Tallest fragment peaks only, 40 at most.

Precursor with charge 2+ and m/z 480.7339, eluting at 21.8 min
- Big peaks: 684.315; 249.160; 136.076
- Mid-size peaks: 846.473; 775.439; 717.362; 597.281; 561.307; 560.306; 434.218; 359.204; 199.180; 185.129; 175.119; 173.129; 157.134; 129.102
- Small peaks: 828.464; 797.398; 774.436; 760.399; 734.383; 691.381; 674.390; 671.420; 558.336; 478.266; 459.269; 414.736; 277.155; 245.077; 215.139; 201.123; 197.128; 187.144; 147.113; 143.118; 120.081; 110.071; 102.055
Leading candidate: YISYGAMR
Reliability: 99%
PTMs: none | Calculated monoisotopic mass: 959.4535 Da | Precursor error: -0.3 ppm | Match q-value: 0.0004
Ion assignments: y1 (175.119), y4 (434.218), y5 (597.281), y6 (684.315), y7 (797.398), b2 (277.155), a2 (249.160), internal IS-CO (173.129), internal IS (201.123), Imm-Y (136.076)

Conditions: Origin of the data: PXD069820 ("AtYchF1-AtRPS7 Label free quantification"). Species sampled: Arabidopsis thaliana. Total protein from 11-day-old whole seedlings, chloroform-methanol precipitation, urea lysis, DTT/iodoacetamide, overnight tryptic digestion, C18 desalting; label-free LC-MS/MS on an Orbitrap Fusion Lumos. Sample details: material: whole seedlings; time: 11 days old. Proteins were subjected to digestion with trypsin. Instrument: Orbitrap Fusion Lumos, HCD.